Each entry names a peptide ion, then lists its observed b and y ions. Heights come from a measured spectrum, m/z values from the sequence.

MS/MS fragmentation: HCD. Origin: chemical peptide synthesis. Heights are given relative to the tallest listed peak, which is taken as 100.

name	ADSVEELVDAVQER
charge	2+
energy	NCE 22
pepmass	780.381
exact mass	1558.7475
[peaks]
274.103; 13 b3
432.220; 40 y3
502.214; 13 b5
531.289; 20 y4
602.326; 27 y5
631.257; 20 b6
717.353; 100 y6
744.341; 47 b7
816.421; 80 y7
843.409; 27 b8
929.505; 40 y8
958.436; 7 b9
1029.474; 13 b10
1058.548; 40 y9
1128.542; 13 b11
1187.590; 40 y10
END

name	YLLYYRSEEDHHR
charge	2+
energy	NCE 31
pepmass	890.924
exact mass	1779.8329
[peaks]
175.119; 35 y1
277.155; 17 b2
312.178; 7 y2
390.239; 6 b3
449.237; 100 y3
564.264; 9 y4
614.776; 1 y9 2+
693.306; 6 y5
735.338; 2 b11 2+
752.850; 1 y11 2+
803.868; 4 b12 2+
822.349; 1 y6
872.466; 4 b6
909.381; 9 y7
959.499; 1 b7
1088.541; 4 b8
1217.584; 6 b9
1332.611; 65 b10
1469.670; 7 b11
1606.729; 10 b12
END

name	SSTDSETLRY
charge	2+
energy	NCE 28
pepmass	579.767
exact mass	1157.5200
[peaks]
175.071; 37 b2
182.081; 6 y1
276.119; 3 b3
338.182; 19 y2
384.698; 2 y6 2+
391.146; 10 b4
451.266; 15 y3
478.178; 4 b5
489.230; 3 b9 2+
492.735; 12 y8 2+
536.251; 4 y9 2+
552.314; 54 y4
607.221; 2 b6
681.357; 44 y5
708.268; 1 b7
768.389; 100 y6
883.416; 86 y7
977.453; 5 b9
984.463; 75 y8
1071.495; 5 y9
END

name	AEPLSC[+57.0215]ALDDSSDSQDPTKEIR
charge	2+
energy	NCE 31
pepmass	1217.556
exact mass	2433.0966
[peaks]
175.119; 15 y1
201.087; 7 b2
288.203; 16 y2
298.140; 11 b3
411.224; 5 b4
417.246; 9 y3
498.256; 5 b5
638.312; 5 y11 2+
729.324; 13 b7
739.342; 5 y13 2+
743.441; 100 y6
842.408; 9 b8
858.468; 10 y7
957.435; 5 b9
968.931; 6 y17 2+
1012.447; 13 y18 2+
1072.462; 5 b10
1073.559; 27 y9
1117.516; 66 y20 2+
1188.585; 5 y10
1275.618; 9 y11
1362.650; 26 y12
1477.677; 19 y13
1576.643; 4 b15
1592.703; 18 y14
1705.787; 6 y15
1776.825; 9 y16
1936.855; 6 y17
END

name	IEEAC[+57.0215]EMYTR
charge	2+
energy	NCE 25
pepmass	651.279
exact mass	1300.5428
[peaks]
175.119; 8 y1
243.134; 62 b2
276.167; 5 y2
372.177; 22 b3
430.175; 6 y6 2+
439.230; 17 y3
443.214; 7 b4
570.270; 13 y4
594.737; 7 y9 2+
699.313; 22 y5
859.344; 38 y6
930.381; 37 y7
1059.423; 100 y8
1188.466; 21 y9
END

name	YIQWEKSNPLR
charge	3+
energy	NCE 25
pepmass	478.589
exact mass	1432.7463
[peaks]
175.119; 4 y1
193.132; 2 y3 2+
277.155; 19 b2
357.716; 5 y6 2+
385.256; 14 y3
405.213; 7 b3
422.238; 6 y7 2+
499.299; 4 y4
515.277; 45 y8 2+
579.307; 100 y9 2+
586.331; 14 y5
635.849; 26 y10 2+
714.426; 8 y6
843.468; 8 y7
1029.548; 2 y8
END

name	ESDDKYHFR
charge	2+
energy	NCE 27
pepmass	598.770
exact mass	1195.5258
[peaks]
175.119; 37 y1
322.187; 34 y2
375.706; 25 y5 2+
433.219; 88 y6 2+
459.246; 68 y3
490.733; 84 y7 2+
534.249; 94 y8 2+
622.310; 100 y4
750.405; 22 y5
865.432; 31 y6
980.458; 28 y7
END

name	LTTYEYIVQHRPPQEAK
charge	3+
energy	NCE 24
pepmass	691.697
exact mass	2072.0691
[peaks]
147.113; 8 y1
215.139; 20 b2
218.150; 5 y2
316.187; 3 b3
545.791; 4 y9 2+
595.325; 10 y10 2+
608.293; 4 b5
651.867; 9 y11 2+
733.399; 41 y12 2+
797.920; 48 y13 2+
879.452; 47 y14 2+
928.471; 9 b15 2+
929.976; 100 y15 2+
962.517; 4 y8
980.500; 50 y16 2+
1090.575; 4 y9
END